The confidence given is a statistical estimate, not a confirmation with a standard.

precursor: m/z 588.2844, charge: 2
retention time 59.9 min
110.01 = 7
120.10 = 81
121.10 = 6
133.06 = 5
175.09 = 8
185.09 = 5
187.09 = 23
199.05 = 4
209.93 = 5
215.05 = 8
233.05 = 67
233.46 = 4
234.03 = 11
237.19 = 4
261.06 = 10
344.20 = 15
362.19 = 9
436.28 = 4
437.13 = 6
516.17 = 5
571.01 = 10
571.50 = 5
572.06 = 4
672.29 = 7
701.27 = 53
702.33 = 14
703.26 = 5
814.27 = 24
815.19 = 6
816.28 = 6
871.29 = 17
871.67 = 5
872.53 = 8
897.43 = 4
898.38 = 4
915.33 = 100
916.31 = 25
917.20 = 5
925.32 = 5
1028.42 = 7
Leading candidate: M[Oxidation]ITESTHVEI
Chance of being right: 0.99
Modified residues: oxidation on M1; Cleavages seen: 4 of 9; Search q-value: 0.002; Precursor neutral mass: 1174.554 Da; Cleavage: one end was not made by the enzyme; Order not shown by the fragments: E4-H7, V8-I10
Peak identities:
m/z 814.27: y7
m/z 915.33: y8
m/z 1028.42: y9
m/z 362.19: b3
m/z 816.28: b7
m/z 344.20: b3-H2O
m/z 120.10: a1
m/z 233.05: a2
m/z 261.06: b2 or y2
m/z 110.01: Imm-H
m/z 815.19: y7 isotope
m/z 916.31: y8 isotope

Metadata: enzyme=trypsin. Ion dissociation was performed by HCD. The fragment scans are low resolution (about ±0.5 m/z).